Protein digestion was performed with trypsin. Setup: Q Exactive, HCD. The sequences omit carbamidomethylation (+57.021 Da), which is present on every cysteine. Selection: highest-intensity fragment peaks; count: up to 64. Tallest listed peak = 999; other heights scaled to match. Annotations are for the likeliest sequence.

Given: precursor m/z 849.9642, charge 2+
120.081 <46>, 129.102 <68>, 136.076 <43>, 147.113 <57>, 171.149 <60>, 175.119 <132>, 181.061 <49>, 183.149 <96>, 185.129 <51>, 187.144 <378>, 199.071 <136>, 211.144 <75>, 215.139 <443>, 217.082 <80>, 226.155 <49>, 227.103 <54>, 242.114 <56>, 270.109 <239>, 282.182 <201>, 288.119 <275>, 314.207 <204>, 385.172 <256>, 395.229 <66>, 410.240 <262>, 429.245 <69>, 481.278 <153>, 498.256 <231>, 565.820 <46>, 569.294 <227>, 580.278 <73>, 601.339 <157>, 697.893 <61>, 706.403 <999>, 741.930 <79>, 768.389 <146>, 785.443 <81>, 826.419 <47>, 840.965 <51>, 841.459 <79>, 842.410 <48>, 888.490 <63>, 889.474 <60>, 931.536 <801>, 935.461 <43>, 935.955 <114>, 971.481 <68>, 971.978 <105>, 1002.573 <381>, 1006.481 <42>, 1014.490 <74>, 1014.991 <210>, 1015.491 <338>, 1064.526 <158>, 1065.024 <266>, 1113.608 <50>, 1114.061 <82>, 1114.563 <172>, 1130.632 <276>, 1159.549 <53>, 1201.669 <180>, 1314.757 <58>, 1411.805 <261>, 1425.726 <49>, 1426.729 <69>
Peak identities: 136.076 is imm Y, 175.119 is y1, 183.149 is PL-CO internal, 185.129 is LA internal, 199.071 is b2-H2O, 211.144 is PL internal, 217.082 is b2, 226.155 is PK internal, 270.109 is b3-H2O, 282.182 is APL internal, 288.119 is b3, 385.172 is b4, 410.240 is PLAQ internal, 481.278 is PLAQA internal, 498.256 is b5, 565.820 is y10++, 569.294 is b6, 601.339 is y11++, 697.893 is y13-NH3++, 706.403 is y13++, 741.930 is y14++, 768.389 is b8, 785.443 is y15++, 840.965 is p-H2O++, 841.459 is p-H2O++ iso1, 931.536 is y8, 1002.573 is y9, 1113.608 is y10-NH3, 1130.632 is y10, 1201.669 is y11, 1314.757 is y12, 1411.805 is y13
Best candidate: [+42.0106]-SSAPLAQAPKPSLAYR (0.99)
Modifications: acetylation on the N-terminus
Molecular formula: C76H123N21O23
Calculated monoisotopic mass: 1697.9101 Da
Error: +2.2 ppm
Explained intensity: 63%
Cleavages seen: 9 of 15
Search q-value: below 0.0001